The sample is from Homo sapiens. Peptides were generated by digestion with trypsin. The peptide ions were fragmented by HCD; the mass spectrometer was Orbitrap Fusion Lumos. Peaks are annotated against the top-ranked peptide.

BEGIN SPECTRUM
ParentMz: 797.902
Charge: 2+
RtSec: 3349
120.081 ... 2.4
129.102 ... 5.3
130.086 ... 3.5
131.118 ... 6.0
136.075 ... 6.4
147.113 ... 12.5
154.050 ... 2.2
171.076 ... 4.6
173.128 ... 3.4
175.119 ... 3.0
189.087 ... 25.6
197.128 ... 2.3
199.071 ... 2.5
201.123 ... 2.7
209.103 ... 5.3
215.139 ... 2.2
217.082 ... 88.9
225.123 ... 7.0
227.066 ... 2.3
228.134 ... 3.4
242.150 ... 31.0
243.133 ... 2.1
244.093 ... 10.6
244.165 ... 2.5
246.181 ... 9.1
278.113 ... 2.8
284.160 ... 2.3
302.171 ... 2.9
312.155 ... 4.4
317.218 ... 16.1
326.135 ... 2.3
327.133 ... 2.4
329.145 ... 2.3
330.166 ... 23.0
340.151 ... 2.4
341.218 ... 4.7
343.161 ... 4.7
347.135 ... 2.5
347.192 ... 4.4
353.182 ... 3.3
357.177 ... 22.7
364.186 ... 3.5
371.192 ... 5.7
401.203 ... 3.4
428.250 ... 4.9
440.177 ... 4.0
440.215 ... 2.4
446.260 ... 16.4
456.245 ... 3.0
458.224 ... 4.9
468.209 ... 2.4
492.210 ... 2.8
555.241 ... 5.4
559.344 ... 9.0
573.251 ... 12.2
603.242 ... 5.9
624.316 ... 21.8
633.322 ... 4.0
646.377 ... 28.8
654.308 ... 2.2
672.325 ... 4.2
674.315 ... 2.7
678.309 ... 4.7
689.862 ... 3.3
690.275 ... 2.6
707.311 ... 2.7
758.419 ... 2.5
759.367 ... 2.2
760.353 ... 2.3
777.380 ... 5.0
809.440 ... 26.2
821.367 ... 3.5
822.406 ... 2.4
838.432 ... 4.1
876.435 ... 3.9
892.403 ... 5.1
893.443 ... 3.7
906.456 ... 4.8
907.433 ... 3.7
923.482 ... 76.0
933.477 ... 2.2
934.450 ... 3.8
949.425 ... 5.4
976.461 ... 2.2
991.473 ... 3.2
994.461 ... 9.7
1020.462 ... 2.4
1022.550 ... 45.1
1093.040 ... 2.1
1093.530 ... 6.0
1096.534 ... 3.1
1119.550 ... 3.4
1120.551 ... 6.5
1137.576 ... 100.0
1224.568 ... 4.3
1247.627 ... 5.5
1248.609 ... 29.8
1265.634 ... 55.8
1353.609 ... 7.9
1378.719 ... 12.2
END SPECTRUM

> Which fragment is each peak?
147.113 = y(1) +K, 246.181 = y(2) +V, 317.218 = y(3) +A, 446.260 = y(4) +E, 559.344 = y(5) +L, 646.377 = y(6) +S, 809.440 = y(7) +Y, 923.482 = y(8) +N, 1022.550 = y(9) +V, 1137.576 = y(10) +D, 1265.634 = y(11) +Q, 633.322 = y(11)++, 1378.719 = y(12) +I, 689.862 = y(12)++, 217.082 = b(2) +SE, 330.166 = b(3) +I, 458.224 = b(4) +Q, 573.251 = b(5) +D, 672.325 = b(6) +V, 949.425 = b(8) +NY, 129.102 = y(1)-H2O, 130.086 = y(1)-NH3, 428.250 = y(4)-H2O, 906.456 = y(8)-NH3, 1120.551 = y(10)-NH3, 1247.627 = y(11)-H2O, 1248.609 = y(11)-NH3, 624.316 = y(11)-H2O++, 199.071 = b(2)-H2O, 312.155 = b(3)-H2O, 440.215 = b(4)-H2O, 555.241 = b(5)-H2O, 654.308 = b(6)-H2O, 189.087 = a(2), 302.171 = a(3), 173.128 = int. SL-CO, 201.123 = int. SL, 215.139 = int. EI-CO, 225.123 = int. EI-H2O, 242.150 = int. IQ, 243.133 = int. EI, 244.093 = int. QD, 278.113 = int. NY, 329.145 = int. DVN, 343.161 = int. QDV, 353.182 = int. EIQ-H2O, 357.177 = int. IQD, 364.186 = int. YSL, 371.192 = int. EIQ, 401.203 = int. SLEA, 456.245 = int. IQDV, 492.210 = int. DVNY, 136.075 = immonium Y

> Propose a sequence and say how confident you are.
#1 SEIQDVNYSLEAVK (prob. 0.99)

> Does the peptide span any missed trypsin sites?
The peptide contains none.

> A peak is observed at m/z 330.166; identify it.
Ion: b(3). m/z: 330.166. Corresponds to the first 3 residues (SEI), charge 1+.

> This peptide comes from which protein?
E3 ubiquitin-protein ligase TRIM4 (TRIM4, Q9C037), residues 275 to 288.